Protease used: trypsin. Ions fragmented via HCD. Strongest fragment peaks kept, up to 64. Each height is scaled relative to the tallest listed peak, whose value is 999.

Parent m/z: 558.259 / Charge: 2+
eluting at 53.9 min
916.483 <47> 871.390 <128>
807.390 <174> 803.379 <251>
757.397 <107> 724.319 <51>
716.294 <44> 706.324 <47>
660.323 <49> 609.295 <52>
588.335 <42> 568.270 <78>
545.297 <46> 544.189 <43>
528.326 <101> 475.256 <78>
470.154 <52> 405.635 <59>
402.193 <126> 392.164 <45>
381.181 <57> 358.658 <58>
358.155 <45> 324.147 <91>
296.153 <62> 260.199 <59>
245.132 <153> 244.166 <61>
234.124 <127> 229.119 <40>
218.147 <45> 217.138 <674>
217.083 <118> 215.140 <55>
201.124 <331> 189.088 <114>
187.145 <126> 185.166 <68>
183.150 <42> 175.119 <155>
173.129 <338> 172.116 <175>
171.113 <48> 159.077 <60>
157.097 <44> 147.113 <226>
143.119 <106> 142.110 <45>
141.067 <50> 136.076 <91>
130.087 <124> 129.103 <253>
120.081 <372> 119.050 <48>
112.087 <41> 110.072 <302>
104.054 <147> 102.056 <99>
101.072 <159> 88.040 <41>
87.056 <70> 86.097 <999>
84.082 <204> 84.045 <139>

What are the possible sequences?
MIFDVESM(ox)K (near certain)

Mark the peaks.
imm E-H2O at 84.045 | imm K-NH3 at 84.082 | imm L/I at 86.097 | imm D at 88.040 | imm E at 102.056 | imm M at 104.054 | imm F at 120.081 | y1-H2O at 129.103 | y1-NH3 at 130.087 | y1 at 147.113 | a2 at 217.138 | b2 at 245.132 | y3 at 381.181 | internal IFDV at 475.256 | y5-CH4SO at 545.297 | y5 at 609.295 | y6-CH4SO at 660.323 | y6 at 724.319 | y7-CH4SO at 807.390 | y7 at 871.390

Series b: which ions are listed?
b2.

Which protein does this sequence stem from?
Poly [ADP-ribose] polymerase 1 (PARP1, P09874), residues 675 to 683.

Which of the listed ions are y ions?
y1, y3, y5, y6 and y7.

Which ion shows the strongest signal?
At m/z 86.097 the ion is imm L/I, which denotes the immonium ion of leucine or isoleucine.